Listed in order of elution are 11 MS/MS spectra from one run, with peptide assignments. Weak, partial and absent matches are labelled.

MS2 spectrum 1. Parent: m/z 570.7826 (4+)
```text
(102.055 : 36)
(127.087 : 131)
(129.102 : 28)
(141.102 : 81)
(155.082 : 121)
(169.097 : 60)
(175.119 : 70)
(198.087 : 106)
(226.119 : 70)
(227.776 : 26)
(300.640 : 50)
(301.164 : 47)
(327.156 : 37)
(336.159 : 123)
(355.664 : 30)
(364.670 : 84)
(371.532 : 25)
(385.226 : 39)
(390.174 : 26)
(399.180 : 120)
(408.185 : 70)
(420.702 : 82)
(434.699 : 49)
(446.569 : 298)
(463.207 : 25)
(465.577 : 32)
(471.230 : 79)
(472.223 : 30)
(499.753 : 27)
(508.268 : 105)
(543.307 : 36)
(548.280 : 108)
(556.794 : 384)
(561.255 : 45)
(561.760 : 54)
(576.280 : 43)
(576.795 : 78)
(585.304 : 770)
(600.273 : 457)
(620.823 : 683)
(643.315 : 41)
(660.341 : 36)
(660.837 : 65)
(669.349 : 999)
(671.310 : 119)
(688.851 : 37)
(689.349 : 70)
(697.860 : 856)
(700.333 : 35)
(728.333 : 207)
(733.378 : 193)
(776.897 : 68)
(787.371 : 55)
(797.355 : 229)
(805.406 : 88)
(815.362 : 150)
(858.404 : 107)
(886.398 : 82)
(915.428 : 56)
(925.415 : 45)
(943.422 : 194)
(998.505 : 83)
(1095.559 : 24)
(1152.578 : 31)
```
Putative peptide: RGSP(+15.99)GEAGSAGPAGPP(+15.99)GLRGSP(+15.99)GSR, probability 70%
Fragment assignments: y1 175.119; y10(2+) 508.268; y11(2+) 556.794; y11(3+) 371.532; y12(2+) 585.304; y13(2+) 620.823; y14(2+) 669.349; y14(3+) 446.569; y15(2+) 697.860; y15(3+) 465.577; y16(2+) 733.378; y17(2+) 776.897; y18(2+) 805.406; b3 301.164; b5 471.230; b6 600.273; b6(2+) 300.640; b7 671.310; b7(2+) 336.159; b8 728.333; b8(2+) 364.670; b9 815.362; b9(2+) 408.185; b10 886.398; b11 943.422; y10-17 998.505; y10-17(2+) 499.753; y11-17 1095.559; y11-17(2+) 548.280; y12-17 1152.578; y12-17(2+) 576.795; y14-18(2+) 660.341; y14-17(2+) 660.837; y15-18(2+) 688.851; y15-17(2+) 689.349; b7-18(2+) 327.156; b8-18(2+) 355.664; b9-18 797.355; b9-18(2+) 399.180; b10-18(2+) 434.699; b11-18 925.415; b11-18(2+) 463.207; a7 643.315; a8 700.333; a9 787.371; a10 858.404; a11 915.428; internal-GP-28 127.087; internal-PA-28 141.102; internal-GP 155.082; internal-PA 169.097; internal-AGP 226.119; Imm-E 102.055

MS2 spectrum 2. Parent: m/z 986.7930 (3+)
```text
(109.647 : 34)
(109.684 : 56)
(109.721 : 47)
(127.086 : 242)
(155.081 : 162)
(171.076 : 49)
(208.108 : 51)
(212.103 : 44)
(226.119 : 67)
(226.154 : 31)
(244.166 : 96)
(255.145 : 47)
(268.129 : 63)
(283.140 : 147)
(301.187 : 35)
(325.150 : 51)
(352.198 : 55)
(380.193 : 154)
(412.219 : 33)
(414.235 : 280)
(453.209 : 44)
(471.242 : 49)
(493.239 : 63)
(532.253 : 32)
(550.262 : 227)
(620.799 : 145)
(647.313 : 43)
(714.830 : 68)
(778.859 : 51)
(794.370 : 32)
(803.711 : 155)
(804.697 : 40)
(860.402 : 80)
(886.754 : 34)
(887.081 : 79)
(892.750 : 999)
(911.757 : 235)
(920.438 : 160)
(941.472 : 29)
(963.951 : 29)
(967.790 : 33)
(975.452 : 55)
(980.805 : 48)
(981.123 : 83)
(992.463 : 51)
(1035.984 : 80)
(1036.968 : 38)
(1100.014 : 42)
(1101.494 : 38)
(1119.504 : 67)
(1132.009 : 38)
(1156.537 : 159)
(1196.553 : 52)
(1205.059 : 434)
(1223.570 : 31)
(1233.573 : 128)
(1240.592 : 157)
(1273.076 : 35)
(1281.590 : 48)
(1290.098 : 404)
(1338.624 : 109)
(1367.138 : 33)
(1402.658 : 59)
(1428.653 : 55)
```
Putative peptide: GPAGPP(+15.99)GPP(+15.99)GASGSP(+15.99)GLQGMP(+15.99)GERGGP(+15.99)GSP(+15.99)GPK, probability 75%
Fragment assignments: y2 244.166; y3 301.187; y4 414.235; y10 941.472; y10(2+) 471.242; y13 1240.592; y13(2+) 620.799; y15 1428.653; y15(2+) 714.830; y16(2+) 778.859; y19(2+) 920.438; y20(2+) 963.951; y21(2+) 992.463; y22(2+) 1035.984; y24(2+) 1100.014; y25(2+) 1156.537; y26(2+) 1205.059; y27(2+) 1233.573; y28(2+) 1290.098; y29(2+) 1338.624; y30(2+) 1367.138; y30(3+) 911.757; y32(3+) 967.790; b2 155.081; b3 226.119; b4 283.140; b5 380.193; b6 493.239; b7 550.262; b8 647.313; b12 975.452; b14 1119.504; b17 1402.658; b29(2+) 1273.076; y2-18 226.154; y13-17 1223.570; y26-17(2+) 1196.553; y28-17(2+) 1281.590; b3-18 208.108; b7-18 532.253; b14-18 1101.494; a2 127.086; a4 255.145; a5 352.198; precursor-17(3+) 981.123; internal-P(+15.99)G 171.076; internal-GPP(+15.99) 268.129; internal-GPP(+15.99)G 325.150; internal-P(+15.99)GLQ 412.219

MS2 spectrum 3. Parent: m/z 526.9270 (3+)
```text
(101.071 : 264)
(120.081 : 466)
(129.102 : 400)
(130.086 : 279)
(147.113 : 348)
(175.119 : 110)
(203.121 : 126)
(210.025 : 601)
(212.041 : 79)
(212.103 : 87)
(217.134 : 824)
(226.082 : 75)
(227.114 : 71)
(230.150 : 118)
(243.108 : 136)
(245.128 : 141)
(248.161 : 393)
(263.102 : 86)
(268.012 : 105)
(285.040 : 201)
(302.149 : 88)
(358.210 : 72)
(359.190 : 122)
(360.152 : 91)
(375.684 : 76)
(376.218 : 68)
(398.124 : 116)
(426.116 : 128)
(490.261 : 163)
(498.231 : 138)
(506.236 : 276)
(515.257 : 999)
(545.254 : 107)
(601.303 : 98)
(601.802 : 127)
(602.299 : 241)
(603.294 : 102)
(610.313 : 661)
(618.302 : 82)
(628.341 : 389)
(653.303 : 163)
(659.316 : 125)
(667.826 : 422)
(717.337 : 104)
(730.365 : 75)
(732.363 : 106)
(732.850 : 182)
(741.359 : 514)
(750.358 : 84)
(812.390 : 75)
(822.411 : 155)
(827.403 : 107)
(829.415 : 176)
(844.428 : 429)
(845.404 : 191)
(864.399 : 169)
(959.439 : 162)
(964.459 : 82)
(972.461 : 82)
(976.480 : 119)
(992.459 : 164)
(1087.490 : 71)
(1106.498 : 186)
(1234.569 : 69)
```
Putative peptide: PFDSRFPNQNQTK, probability 99%
Chemical formula: C69H103N21O22
Matched intensity: 56%
Backbone bonds with an ion: 10 of 12
Source protein: Cytochrome c oxidase subunit 6B1 (Cox6b1, P56391)
Protein's organism: Mus musculus
Fragment assignments: y1 147.113; y2 248.161; y3 376.218; y4 490.261; y6 732.363; y7 829.415; y8 976.480; y10(2+) 610.313; y11(2+) 667.826; y12(2+) 741.359; b2 245.128; b3 360.152; b5 603.294; b5(2+) 302.149; b6 750.358; b6(2+) 375.684; b9(2+) 545.254; y1-18 129.102; y1-17 130.086; y2-18 230.150; y3-18 358.210; y3-17 359.190; y7-17 812.390; y10-17(2+) 601.802; y11-17(2+) 659.316; y12-17(2+) 732.850; b2-18 227.114; a2 217.134; internal-PN 212.103; internal-NQ 243.108; internal-FD 263.102; internal-FDSR 506.236; Imm-Q 101.071; Imm-F 120.081

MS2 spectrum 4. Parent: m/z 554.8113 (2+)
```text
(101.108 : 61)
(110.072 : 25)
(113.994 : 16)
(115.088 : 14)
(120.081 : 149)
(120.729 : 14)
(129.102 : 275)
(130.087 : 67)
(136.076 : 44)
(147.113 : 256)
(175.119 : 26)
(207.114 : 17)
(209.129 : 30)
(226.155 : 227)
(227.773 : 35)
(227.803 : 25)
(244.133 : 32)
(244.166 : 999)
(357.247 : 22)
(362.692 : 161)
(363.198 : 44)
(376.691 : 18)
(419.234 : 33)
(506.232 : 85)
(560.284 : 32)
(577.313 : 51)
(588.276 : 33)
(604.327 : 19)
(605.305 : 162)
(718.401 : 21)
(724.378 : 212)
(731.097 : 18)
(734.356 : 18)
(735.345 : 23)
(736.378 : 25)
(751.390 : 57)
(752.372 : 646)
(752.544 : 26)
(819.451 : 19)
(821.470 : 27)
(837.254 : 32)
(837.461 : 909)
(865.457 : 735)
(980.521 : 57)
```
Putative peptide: FSRDVFLPK, probability 99%
Chemical formula: C53H81N13O13
Matched intensity: 86%
Backbone bonds with an ion: 5 of 8
Source protein: Aspartate aminotransferase, mitochondrial (Got2, P05202)
Protein's organism: Mus musculus
Fragment assignments: y1 147.113; y2 244.166; y3 357.247; b4 506.232; b5 605.305; b6 752.372; b6(2+) 376.691; b7 865.457; y1-18 129.102; y1-17 130.087; y2-18 226.155; b5-17 588.276; b6-18 734.356; b6-17 735.345; a2 207.114; a5 577.313; a6 724.378; a7 837.461; Imm-K 101.108; Imm-F 120.081

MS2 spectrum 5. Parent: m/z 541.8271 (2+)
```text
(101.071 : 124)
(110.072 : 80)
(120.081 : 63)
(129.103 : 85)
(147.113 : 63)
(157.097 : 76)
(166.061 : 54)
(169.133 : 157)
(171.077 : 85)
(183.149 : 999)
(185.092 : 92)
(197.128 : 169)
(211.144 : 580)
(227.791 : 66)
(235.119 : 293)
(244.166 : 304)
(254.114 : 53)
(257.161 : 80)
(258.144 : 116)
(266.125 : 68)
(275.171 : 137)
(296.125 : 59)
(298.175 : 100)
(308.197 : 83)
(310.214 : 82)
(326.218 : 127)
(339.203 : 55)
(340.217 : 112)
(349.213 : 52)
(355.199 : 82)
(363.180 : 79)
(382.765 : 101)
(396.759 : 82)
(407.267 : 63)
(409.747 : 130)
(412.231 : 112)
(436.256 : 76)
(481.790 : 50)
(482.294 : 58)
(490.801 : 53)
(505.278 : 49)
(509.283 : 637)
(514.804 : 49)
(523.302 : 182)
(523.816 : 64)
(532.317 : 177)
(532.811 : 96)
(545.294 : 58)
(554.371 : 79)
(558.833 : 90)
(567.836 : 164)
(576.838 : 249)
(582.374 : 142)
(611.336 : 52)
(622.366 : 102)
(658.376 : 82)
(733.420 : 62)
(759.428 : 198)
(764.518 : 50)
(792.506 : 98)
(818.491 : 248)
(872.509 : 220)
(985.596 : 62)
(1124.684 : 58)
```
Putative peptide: PLITLTAEPK, probability 99%
Chemical formula: C50H87N11O15
Matched intensity: 33%
Backbone bonds with an ion: 7 of 9
Source protein: Titin (Ttn, A2ASS6)
Protein's organism: Mus musculus
Fragment assignments: y1 147.113; y2 244.166; y5 545.294; y6 658.376; y7 759.428; y8 872.509; y9 985.596; b2 211.144; y1-18 129.103; y3-18 355.199; b4-18 407.267; a2 183.149

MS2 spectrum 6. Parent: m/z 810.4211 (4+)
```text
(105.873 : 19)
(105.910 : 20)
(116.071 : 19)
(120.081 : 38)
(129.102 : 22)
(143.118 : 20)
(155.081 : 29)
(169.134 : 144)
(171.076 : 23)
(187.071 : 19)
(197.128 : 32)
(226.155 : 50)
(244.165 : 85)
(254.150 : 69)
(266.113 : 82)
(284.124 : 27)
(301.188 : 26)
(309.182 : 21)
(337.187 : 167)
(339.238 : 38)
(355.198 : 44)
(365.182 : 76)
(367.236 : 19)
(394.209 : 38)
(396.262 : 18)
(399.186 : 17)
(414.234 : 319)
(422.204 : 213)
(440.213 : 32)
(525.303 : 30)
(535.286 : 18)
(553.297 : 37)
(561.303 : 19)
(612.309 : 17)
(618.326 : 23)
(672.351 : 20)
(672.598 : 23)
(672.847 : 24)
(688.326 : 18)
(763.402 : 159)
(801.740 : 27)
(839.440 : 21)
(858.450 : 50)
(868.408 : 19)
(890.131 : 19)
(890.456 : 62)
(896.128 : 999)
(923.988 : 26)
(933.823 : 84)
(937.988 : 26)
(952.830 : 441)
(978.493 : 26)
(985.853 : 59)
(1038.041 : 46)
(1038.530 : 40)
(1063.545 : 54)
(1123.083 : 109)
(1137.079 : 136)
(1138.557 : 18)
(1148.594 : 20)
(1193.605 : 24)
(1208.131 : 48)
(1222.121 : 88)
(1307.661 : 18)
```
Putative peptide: EGPVGLP(+15.99)GIDGRP(+15.99)GPIGPAGPRGEAGNIGFP(+15.99)GPK, probability 25%
Fragment assignments: y2 244.165; y3 301.188; y4 414.234; y5 561.303; y6 618.326; y22(2+) 1038.041; y24(3+) 763.402; y25(3+) 801.740; y26(3+) 839.440; y27(3+) 858.450; y28(3+) 896.128; y29(3+) 933.823; y30(3+) 952.830; y31(3+) 985.853; b2 187.071; b3 284.124; b5 440.213; b6 553.297; y1-18 129.102; y2-18 226.155; y25-17(2+) 1193.605; b3-18 266.113; b4-18 365.182; b5-18 422.204; b6-18 535.286; a6 525.303; internal-GP 155.081; internal-PV-28 169.134; internal-P(+15.99)G 171.076; internal-PV 197.128; internal-GPV 254.150; internal-PVGL 367.236; internal-P(+15.99)GID 399.186; internal-P(+15.99)GIDGR 612.309; Imm-F 120.081

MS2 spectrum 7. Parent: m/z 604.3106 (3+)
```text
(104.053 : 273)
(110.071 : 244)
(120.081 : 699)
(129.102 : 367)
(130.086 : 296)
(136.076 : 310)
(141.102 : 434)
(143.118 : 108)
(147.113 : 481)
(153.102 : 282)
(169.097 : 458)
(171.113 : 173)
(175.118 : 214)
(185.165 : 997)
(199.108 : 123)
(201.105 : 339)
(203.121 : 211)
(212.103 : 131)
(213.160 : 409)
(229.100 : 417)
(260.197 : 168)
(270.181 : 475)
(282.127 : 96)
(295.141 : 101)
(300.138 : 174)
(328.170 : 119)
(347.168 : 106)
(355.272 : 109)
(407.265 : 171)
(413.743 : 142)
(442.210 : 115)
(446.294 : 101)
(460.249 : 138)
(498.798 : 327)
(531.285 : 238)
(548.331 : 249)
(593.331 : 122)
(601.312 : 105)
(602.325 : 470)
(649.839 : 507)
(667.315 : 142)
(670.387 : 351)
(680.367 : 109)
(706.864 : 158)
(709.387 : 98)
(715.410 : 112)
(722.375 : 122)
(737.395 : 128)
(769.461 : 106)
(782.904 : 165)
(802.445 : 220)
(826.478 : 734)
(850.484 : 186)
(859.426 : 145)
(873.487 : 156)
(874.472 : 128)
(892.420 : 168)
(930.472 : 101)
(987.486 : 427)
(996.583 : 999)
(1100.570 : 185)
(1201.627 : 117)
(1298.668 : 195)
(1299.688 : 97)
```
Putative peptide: APMVNPTLGAHEADFLK, probability 99%
Chemical formula: C81H127N21O24S
Matched intensity: 38%
Backbone bonds with an ion: 14 of 16
Fragment assignments: y1 147.113; y2 260.197; y3 407.265; y5 593.331; y6 722.375; y7 859.426; y8 930.472; y9 987.486; y10 1100.570; y11 1201.627; y11(2+) 601.312; y12 1298.668; y12(2+) 649.839; y13(2+) 706.864; b2 169.097; b3 300.138; y1-18 129.102; y1-17 130.086; b3-18 282.127; a2 141.102; internal-PMV 328.170; internal-PMVN 442.210; Imm-M 104.053; Imm-H 110.071; Imm-F 120.081

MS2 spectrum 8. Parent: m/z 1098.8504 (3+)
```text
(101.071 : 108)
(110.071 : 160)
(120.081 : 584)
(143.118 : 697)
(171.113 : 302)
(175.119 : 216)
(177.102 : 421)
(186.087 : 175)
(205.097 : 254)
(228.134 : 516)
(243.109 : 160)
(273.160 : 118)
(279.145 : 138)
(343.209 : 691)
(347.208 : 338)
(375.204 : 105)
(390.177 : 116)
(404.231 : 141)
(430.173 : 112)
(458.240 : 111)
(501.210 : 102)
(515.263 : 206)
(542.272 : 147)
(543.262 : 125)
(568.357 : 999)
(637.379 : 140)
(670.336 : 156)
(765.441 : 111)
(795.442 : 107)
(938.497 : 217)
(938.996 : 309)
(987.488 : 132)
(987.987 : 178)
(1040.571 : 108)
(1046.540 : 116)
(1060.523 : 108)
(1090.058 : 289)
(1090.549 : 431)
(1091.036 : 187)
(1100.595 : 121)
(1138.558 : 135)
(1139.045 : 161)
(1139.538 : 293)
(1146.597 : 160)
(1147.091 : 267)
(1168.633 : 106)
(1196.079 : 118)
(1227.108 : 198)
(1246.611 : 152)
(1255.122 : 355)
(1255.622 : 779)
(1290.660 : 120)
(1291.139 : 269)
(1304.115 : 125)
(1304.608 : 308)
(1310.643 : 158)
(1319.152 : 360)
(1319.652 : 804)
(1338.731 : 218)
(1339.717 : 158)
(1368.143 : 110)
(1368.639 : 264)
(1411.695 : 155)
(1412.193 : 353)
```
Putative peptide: GIGFGQGAGC(+57.02)LSTDTGEHLGLQFQQS(+79.97)PKPAR, probability 99%
Chemical formula: C138H217N42O48PS
Matched intensity: 81%
Backbone bonds with an ion: 11 of 30
Source protein: Cysteine and glycine-rich protein 3 (Csrp3, P50462)
Protein's organism: Mus musculus
Fragment assignments: y1 175.119; y3 343.209; y5 568.357; y9 1138.558; y17(2+) 987.488; y20(2+) 1139.045; y23(2+) 1304.115; y25(2+) 1368.143; b2 171.113; b3 228.134; b4 375.204; y6-98 637.379; y7-98 765.441; y9-98 1040.571; y10-98 1168.633; y12-98 1338.731; y17-98(2+) 938.497; y19-98(2+) 1046.540; y20-98(2+) 1090.058; y21-98(2+) 1146.597; y23-98(2+) 1255.122; y25-98(2+) 1319.152; y27-98(2+) 1411.695; b6-18 542.272; b6-17 543.262; b8-18 670.336; a2 143.118; a4 347.208; internal-GF-28 177.102; internal-GQ 186.087; internal-GF 205.097; internal-GQG 243.109; internal-GFGQ 390.177; Imm-Q 101.071; Imm-H 110.071; Imm-F 120.081; y17-98(2+) 13C 938.996; y17(2+) 13C 987.987; y20(2+) 13C 1139.538; y21-98(2+) 13C 1147.091; y23-98(2+) 13C 1255.622; y23(2+) 13C 1304.608; y25-98(2+) 13C 1319.652; y25(2+) 13C 1368.639; y27-98(2+) 13C 1412.193

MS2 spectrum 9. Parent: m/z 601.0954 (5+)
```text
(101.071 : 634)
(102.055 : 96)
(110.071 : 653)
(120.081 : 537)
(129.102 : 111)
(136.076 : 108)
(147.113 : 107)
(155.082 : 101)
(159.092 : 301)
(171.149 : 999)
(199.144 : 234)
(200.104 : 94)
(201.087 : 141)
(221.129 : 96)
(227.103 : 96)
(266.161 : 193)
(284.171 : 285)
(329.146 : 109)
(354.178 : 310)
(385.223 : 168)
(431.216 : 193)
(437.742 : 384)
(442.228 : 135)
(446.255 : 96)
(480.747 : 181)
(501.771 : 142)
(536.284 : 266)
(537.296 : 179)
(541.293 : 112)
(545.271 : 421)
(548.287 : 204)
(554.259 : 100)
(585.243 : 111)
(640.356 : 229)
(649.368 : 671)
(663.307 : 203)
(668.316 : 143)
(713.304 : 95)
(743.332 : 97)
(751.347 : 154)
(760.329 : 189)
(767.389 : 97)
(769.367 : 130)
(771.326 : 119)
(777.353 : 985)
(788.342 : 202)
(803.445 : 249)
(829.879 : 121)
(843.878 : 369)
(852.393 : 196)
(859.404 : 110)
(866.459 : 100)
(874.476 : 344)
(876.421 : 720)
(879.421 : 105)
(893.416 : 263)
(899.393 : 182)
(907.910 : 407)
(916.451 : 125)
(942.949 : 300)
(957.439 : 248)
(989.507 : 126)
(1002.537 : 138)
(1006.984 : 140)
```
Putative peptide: VVGRPMPETFWFHN(+0.98)GQQIVNDYTHK, probability 85%
Chemical formula: C137H197N37O38S
Matched intensity: 53%
Backbone bonds with an ion: 12 of 24
Source protein: Titin (Ttn, A2ASS6)
Protein's organism: Mus musculus
Fragment assignments: y1 147.113; y2 284.171; y3 385.223; y4 548.287; y5 663.307; y6 777.353; y7 876.421; y8 989.507; b2 199.144; b6 640.356; b8 866.459; b16(2+) 942.949; b17(2+) 1006.984; y1-18 129.102; y2-18 266.161; y6-17 760.329; y7-17 859.404; y13-17(2+) 769.367; a2 171.149; internal-PE 227.103; internal-VND 329.146; internal-IVND 442.228; Imm-Q 101.071; Imm-E 102.055; Imm-H 110.071; Imm-F 120.081; Imm-Y 136.076; Imm-W 159.092

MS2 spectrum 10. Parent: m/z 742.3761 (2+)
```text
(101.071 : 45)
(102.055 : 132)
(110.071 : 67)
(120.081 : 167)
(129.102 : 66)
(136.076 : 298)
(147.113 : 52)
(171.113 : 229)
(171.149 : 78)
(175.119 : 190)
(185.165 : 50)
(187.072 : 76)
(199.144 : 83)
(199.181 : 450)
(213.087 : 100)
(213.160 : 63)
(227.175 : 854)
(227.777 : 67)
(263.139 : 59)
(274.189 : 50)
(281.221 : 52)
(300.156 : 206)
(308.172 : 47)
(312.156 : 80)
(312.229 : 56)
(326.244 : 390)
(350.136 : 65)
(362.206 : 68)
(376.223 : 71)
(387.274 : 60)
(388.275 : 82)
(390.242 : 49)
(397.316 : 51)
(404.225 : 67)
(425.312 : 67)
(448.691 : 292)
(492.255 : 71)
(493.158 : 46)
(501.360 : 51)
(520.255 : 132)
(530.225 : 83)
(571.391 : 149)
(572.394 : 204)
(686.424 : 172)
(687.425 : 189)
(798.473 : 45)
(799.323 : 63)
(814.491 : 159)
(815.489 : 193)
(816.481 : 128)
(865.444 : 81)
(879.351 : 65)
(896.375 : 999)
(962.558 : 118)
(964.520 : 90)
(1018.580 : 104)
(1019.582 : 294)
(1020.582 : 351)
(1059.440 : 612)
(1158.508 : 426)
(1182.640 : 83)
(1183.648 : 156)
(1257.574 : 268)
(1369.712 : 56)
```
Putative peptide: PDVAHVTMLSASQK, probability 40%
Fragment assignments: y1 147.113; y3 362.206; y8 865.444; y9 964.520; b2 213.087; b3 312.156; b5 520.255; y1-18 129.102; a5 492.255; Imm-Q 101.071; Imm-H 110.071

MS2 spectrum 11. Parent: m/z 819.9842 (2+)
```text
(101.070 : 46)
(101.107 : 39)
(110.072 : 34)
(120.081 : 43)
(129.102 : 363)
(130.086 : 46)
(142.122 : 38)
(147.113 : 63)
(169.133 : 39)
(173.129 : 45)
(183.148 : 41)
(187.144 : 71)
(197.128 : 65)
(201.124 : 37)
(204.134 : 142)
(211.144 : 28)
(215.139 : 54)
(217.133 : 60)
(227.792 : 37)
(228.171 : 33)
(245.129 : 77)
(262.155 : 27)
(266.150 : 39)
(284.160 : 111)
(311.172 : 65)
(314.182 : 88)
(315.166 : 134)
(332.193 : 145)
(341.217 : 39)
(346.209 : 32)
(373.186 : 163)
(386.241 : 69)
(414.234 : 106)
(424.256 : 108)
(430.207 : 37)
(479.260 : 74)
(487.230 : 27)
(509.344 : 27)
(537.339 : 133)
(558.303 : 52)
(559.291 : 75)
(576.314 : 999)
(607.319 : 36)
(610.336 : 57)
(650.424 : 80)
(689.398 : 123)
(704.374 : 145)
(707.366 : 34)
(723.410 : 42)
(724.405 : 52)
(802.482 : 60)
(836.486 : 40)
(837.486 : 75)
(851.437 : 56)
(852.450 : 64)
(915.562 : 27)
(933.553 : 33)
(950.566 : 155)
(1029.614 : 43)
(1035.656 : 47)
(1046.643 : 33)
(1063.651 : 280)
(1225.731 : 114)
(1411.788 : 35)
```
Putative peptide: KVGEPVNLLIPFQGK, probability 99%
Chemical formula: C77H127N19O20
Matched intensity: 79%
Backbone bonds with an ion: 11 of 14
Source protein: Myosin-binding protein C, cardiac-type (Mybpc3, O70468)
Protein's organism: Mus musculus
Fragment assignments: y1 147.113; y2 204.134; y3 332.193; y4 479.260; y5 576.314; y6 689.398; y7 802.482; y8 915.562; y9 1029.614; y11 1225.731; y13 1411.788; b2 228.171; b4 414.234; b7 724.405; b8 837.486; b9 950.566; b10 1063.651; y1-18 129.102; y1-17 130.086; y3-18 314.182; y3-17 315.166; y5-17 559.291; b2-17 211.144; b7-17 707.366; a1 101.107; a4 386.241; a10 1035.656; internal-PV-28 169.133; internal-PV 197.128; internal-PF-28 217.133; internal-PF 245.129; internal-PVN 311.172; internal-NLL 341.217; internal-PFQ 373.186; internal-PVNL 424.256; internal-PFQG 430.207; internal-PVNLL 537.339; internal-PVNLLI 650.424; Imm-Q 101.070; Imm-F 120.081

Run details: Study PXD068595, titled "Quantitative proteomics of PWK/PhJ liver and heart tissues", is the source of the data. Sample source (organism): Mus musculus. Experimental condition: strain: PWK/PhJ; material: heart. The enzyme used for digestion was trypsin. Spectra were acquired by HCD fragmentation; the instrument was Orbitrap Exploris 480.